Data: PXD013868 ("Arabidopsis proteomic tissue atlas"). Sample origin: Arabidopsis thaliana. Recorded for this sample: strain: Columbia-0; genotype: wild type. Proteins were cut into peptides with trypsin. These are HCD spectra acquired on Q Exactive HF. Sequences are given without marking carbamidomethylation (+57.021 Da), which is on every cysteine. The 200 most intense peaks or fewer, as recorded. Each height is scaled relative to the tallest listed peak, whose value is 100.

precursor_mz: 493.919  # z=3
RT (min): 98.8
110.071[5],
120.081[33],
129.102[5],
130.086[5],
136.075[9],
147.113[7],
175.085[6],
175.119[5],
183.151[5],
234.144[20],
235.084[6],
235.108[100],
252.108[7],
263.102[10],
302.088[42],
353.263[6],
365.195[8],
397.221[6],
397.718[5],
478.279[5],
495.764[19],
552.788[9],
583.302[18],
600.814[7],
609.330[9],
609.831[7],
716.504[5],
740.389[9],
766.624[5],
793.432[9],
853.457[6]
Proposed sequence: DFLNHLETYLSK
How sure: secure
Modifications: none | Theoretical neutral mass: 1478.7405 Da | Share of listed intensity explained: 71% | Backbone bonds with an ion: 7 of 11 | Order not fixed by the main ion series: D1-F2, E7-L10
Marked peaks: 147.113 (y1); 234.144 (y2); 740.389 (y6); 853.457 (y7); 495.764 (y8^2+); 552.788 (y9^2+); 609.330 (y10^2+); 263.102 (b2); 129.102 (y1-H2O); 130.086 (y1-NH3); 600.814 (y10-NH3^2+); 235.108 (a2); 252.108 (int NH); 365.195 (int LNH); 478.279 (int LNHL); 110.071 (imm. H); 120.081 (imm. F); 136.075 (imm. Y); 609.831 (y10^2+ 13C)